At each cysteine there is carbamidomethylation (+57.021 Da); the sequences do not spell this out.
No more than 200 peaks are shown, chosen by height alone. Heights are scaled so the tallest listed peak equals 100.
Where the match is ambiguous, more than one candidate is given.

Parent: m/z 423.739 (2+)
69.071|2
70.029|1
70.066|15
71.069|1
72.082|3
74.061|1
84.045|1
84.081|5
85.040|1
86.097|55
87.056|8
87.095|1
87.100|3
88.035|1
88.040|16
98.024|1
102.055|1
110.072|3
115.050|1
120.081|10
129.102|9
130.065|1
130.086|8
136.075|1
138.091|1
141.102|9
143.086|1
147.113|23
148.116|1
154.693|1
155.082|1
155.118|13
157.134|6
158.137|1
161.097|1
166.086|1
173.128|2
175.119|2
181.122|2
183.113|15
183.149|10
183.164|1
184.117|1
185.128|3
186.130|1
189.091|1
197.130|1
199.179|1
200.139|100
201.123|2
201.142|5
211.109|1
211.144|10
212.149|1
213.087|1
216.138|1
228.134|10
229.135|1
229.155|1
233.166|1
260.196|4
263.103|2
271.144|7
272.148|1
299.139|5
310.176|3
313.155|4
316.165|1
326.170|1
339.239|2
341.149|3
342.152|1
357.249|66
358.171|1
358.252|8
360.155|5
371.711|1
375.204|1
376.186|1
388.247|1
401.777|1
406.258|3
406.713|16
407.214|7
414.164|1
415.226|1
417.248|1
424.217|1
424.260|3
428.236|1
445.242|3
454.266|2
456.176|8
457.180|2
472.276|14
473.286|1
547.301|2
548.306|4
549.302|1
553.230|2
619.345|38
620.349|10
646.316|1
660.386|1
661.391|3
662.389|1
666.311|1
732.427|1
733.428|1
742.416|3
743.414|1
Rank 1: NIFDPIK
Estimated confidence: 99%
Mods: none | Formula: C40H63N9O11 | Calculated monoisotopic mass: 845.4647 Da | Bonds covered: 6 of 6 | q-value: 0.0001 | Order not shown by the fragments: none
Peak identities: 200.139 [a2], 357.249 [y3], 86.097 [Imm-L/I], 619.345 [y5], 147.113 [y1], 88.040 [Imm-D], 70.066 [Imm-P], 472.276 [y4], 620.349 [y5 M+1], 228.134 [b2], 183.149 [internal-PI-CO], 211.144 [internal-PI], 120.081 [Imm-F], 129.102 [y1-H2O], 130.086 [y1-NH3], 358.252 [y3 M+1], 87.056 [a1], 201.142 [a2 M+1], 84.081 [Imm-K-NH3], 360.155 [internal-FDP], 260.196 [y2], 87.100 [Imm-L/I M+1], 310.176 [y5^2+], 339.239 [y3-H2O], 454.266 [y4-H2O], 263.103 [internal-FD], 732.427 [y6], 326.170 [internal-DPI], 148.116 [y1 M+1], 229.135 [b2 M+1], 212.149 [internal-PI M+1], 375.204 [b3], 415.226 [parent-NH3^2+], 733.428 [y6 M+1], 211.109 [b2-NH3], 71.069 [Imm-P M+1], 213.087 [internal-DP], 376.186 [internal-IFD]

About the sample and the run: The sample originates from Methylocystis hydrogenophila. Recorded for this sample: strain: SC2; material: cells. The protein sample was treated with trypsin for digestion. Instrument for these spectra: Q Exactive.